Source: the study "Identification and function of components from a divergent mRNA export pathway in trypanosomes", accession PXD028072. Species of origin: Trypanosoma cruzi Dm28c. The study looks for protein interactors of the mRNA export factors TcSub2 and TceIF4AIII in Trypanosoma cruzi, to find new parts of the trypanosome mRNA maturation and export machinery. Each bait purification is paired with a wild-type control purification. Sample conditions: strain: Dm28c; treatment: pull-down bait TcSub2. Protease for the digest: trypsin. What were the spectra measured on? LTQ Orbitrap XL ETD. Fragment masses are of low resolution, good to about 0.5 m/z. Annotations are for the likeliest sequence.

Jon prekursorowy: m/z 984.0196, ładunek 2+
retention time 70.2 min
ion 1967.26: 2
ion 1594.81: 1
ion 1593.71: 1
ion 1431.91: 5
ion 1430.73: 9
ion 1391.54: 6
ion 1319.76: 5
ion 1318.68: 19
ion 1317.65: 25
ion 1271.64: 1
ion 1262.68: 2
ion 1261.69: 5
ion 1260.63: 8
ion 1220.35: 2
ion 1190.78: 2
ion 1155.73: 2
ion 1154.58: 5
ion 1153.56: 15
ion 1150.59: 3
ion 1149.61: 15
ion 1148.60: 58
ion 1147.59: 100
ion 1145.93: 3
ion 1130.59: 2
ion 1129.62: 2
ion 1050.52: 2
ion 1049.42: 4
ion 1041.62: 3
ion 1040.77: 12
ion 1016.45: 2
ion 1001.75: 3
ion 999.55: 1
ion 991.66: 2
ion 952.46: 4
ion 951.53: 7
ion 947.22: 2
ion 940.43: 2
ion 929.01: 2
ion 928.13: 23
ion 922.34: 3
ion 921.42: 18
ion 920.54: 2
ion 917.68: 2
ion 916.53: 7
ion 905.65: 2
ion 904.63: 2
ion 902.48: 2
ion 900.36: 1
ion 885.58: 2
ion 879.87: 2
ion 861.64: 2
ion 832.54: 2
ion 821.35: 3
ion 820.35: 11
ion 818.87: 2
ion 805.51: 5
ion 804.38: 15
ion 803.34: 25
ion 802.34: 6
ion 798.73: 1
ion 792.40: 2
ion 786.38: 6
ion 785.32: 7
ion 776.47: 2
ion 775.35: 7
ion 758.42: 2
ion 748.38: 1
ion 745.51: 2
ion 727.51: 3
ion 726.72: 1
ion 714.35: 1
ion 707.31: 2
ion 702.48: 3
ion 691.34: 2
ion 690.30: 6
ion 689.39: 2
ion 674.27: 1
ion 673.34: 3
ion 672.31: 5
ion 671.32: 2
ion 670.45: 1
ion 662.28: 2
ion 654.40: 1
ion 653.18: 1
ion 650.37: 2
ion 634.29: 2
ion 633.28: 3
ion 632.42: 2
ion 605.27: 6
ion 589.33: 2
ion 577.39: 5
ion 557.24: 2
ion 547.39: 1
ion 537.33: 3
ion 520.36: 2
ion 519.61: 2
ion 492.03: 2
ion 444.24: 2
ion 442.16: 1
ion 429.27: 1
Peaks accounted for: 804.38 y8, 951.53 y9 +F, 1147.59 y11 +PV, 1260.63 y12 +L, 1317.65 y13 +G, 1430.73 y14 +L, 537.33 b5, 820.35 b8 +LGL, 633.28 b6-NH3, 690.30 b7-NH3, 802.34 b8-H2O, 803.34 b8-NH3, 691.34 b7-NH3 13C, 805.51 y8 13C, 821.35 b8 13C, 952.46 y9 13C, 1148.60 y11 13C, 1261.69 y12 13C, 1318.68 y13 13C, 1431.91 y14 13C
Shortlist: {"AGMNYLGLPVFGTVTEAVK": "99%"}
Molecular formula: C90H143N21O26S | Precursor error: +0.6 ppm | Backbone bonds with an ion: 6 of 18 | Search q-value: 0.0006 | Protein match: Succinate--CoA ligase [ADP-forming] subunit alpha, mitochondrial (TCDM_08325, V5B829) | Residues: 50-68 | Measured neutral mass: 1966.025 Da | Residues the ladder does not order: A1-Y5, P9-V10, G12-K19